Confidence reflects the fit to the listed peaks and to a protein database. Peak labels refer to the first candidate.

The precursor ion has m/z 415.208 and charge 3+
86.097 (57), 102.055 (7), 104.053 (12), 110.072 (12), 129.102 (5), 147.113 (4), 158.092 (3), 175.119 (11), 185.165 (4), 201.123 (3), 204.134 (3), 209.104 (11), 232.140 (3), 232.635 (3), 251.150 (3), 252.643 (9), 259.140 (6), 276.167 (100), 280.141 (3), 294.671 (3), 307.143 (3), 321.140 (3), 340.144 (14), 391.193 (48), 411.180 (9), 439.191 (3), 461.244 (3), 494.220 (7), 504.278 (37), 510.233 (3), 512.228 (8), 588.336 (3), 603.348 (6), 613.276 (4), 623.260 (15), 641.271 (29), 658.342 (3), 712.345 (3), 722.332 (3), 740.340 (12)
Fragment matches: [(175.119, "y1"), (276.167, "y2"), (391.193, "y3"), (504.278, "y4"), (252.643, "y4^2"), (603.348, "y5"), (340.144, "b3"), (411.180, "b4"), (512.228, "b5"), (641.271, "b6"), (321.140, "b6^2"), (740.340, "b7"), (158.092, "y1-NH3"), (259.140, "y2-NH3"), (494.220, "b5-H2O"), (623.260, "b6-H2O"), (722.332, "b7-H2O"), (613.276, "a6"), (712.345, "a7"), (209.104, "int(AH)"), (280.141, "int(AHA)"), (439.191, "int(HATE)"), (86.097, "immonium L/I"), (102.055, "immonium E"), (104.053, "immonium M"), (110.072, "immonium H")]
What it could be:
* MAHATEVLDTR (99%)
Mods: none; Monoisotopic mass: 1242.6027 Da; Share of listed intensity explained: 90%; Bond coverage: 8 of 10; Neutral mass: 1242.602 Da; Order not fixed by the main ion series: M1-H3

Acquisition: The biological material was derived from Paracoccus denitrificans SD1. Conditions of this sample: material: cells. Digest: trypsin. The mass spectrometer used was Orbitrap Exploris 480, with HCD as the fragmentation method.